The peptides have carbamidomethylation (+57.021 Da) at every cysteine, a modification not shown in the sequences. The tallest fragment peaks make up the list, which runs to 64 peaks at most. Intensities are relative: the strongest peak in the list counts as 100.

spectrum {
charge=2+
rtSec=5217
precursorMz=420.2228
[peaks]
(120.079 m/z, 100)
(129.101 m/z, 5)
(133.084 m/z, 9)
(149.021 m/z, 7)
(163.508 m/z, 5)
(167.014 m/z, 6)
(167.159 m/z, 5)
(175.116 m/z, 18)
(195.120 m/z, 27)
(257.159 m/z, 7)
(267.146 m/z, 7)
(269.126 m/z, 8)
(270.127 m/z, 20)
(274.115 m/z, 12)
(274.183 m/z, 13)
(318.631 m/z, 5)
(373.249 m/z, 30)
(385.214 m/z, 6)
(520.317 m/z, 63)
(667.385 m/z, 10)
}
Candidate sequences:
1. DGFFVVR: 99%
Formula: C40H58N10O10
Calculated monoisotopic mass: 838.4337 Da
Precursor mass error: -3.2 ppm
Bonds covered: 5 of 6
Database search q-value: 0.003
Peak labels:
imm. F	120.079
y1	175.116
y2-NH3	257.159
y2	274.183
y3	373.249
y4	520.317
y5	667.385

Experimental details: Experimental condition: organism: Nicotiana benthamiana. Protease: trypsin. Instrument used: Orbitrap Exploris 480. Fragmentation used: HCD.